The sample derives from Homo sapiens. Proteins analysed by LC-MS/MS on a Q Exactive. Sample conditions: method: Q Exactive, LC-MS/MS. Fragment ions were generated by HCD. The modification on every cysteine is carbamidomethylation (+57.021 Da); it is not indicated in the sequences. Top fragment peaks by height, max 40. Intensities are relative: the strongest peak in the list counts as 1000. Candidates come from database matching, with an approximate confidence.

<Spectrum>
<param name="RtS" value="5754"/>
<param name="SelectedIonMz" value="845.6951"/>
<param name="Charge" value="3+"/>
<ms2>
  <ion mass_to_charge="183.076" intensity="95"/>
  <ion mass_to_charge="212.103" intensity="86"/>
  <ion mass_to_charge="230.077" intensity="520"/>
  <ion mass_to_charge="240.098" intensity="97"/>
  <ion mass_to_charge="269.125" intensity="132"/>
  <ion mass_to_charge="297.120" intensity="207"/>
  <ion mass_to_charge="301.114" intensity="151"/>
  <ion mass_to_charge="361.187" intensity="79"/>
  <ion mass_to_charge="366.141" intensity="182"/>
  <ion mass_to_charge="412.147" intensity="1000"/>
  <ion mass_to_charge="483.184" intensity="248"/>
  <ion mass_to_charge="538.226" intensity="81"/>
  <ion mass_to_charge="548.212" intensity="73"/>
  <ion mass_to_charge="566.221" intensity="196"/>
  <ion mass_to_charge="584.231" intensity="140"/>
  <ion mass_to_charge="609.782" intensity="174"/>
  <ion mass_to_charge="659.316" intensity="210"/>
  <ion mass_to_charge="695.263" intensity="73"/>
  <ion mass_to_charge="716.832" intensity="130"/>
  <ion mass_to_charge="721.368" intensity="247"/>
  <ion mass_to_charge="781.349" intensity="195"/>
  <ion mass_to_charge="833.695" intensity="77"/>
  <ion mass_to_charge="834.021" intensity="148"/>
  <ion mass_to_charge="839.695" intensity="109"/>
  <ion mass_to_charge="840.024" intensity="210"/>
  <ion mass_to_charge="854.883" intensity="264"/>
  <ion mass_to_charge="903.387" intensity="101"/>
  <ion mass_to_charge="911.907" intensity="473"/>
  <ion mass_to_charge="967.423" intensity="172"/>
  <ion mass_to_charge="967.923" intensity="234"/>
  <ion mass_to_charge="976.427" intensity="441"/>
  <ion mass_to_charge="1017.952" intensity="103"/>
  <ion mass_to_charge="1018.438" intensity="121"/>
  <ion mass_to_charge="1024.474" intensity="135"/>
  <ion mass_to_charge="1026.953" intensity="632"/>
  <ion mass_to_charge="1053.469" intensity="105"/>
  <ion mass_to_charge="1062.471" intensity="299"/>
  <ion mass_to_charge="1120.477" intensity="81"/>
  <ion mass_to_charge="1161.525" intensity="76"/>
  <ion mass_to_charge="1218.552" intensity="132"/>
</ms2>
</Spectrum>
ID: [Gln->pyro-Glu]-QAGGDATENFEDVGHSTDAREMSK (0.99)
Elemental formula: C102H155N31O43S
Calculated monoisotopic mass: 2534.0616 Da
Precursor mass error: +0.7 ppm
Intensity explained: 92%
Source protein: Cytochrome b5 (CYB5A, P00167)
Order taken from the database: Q1-A2, S16-D18, A19-K24
Interpreted peaks:
y6	721.368
y6^2	361.187
y9	1024.474
y10	1161.525
y11	1218.552
y11^2	609.782
y12^2	659.316
y13^2	716.832
y14^2	781.349
y15^2	854.883
y16^2	911.907
y17^2	976.427
y18^2	1026.953
y19^2	1062.471
b2	183.076
b3	240.098
b4	297.120
b5	412.147
b6	483.184
b7	584.231
y16-17^2	903.387
y17-18^2	967.423
y18-18^2	1017.952
y18-17^2	1018.438
y19-18^2	1053.469
b7-18	566.221
b8-18	695.263
a3	212.103
a4	269.125
p-18^3	839.695
p-17^3	840.024
GGD internal	230.077
AGGD internal	301.114
y17-18^2 13C	967.923